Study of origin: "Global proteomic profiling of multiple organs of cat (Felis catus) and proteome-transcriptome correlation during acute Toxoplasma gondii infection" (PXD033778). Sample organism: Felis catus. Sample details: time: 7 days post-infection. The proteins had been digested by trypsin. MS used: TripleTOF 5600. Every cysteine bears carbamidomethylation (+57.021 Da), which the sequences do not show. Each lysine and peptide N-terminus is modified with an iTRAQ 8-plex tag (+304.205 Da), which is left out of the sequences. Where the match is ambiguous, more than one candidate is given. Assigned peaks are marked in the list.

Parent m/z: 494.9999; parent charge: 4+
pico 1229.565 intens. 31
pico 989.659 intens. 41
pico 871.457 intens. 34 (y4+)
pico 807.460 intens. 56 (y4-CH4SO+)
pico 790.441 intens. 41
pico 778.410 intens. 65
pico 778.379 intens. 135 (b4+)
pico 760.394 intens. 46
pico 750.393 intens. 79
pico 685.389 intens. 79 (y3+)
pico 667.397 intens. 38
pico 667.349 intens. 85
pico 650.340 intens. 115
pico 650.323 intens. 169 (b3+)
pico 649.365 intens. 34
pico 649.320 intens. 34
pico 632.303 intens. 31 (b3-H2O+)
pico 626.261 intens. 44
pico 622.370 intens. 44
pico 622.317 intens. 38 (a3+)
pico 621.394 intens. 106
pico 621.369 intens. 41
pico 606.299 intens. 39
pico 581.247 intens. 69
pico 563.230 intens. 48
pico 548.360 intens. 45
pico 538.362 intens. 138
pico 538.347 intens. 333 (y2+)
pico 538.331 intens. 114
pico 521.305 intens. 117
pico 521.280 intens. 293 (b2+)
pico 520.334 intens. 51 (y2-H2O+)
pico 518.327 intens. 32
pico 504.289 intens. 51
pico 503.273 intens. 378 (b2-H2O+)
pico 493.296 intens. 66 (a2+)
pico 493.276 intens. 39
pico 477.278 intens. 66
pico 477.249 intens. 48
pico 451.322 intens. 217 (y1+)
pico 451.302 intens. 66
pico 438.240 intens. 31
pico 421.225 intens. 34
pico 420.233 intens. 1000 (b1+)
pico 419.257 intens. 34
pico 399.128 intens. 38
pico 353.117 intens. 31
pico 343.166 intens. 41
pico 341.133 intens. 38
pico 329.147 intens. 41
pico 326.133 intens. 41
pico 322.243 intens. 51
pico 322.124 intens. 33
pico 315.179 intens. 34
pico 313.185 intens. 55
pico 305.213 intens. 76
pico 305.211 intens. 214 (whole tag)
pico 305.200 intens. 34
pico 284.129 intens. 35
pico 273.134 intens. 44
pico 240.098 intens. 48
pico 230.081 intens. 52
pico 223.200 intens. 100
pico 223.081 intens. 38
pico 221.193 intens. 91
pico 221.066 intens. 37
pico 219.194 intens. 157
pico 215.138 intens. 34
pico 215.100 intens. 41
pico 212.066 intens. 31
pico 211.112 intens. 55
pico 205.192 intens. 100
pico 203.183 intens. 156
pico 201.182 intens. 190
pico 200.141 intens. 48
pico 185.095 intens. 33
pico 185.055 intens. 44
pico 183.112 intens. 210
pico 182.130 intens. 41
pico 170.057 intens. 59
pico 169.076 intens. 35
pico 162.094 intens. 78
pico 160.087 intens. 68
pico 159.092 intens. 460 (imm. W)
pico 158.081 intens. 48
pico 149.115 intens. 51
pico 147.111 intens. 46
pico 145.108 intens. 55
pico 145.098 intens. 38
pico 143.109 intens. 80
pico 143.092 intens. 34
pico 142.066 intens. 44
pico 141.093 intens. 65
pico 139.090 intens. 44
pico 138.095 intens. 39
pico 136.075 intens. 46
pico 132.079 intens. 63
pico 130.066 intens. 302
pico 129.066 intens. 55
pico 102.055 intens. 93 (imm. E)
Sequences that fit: {"DTEQVDNWM[+15.9949]SK": "99%"}
Cleavages seen: 8 of 10 | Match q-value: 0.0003 | Source protein: Spectrin alpha, non-erythrocytic 1 (SPTAN1, A0ABI8AFI9) | Stretches of unproven order: V5-N7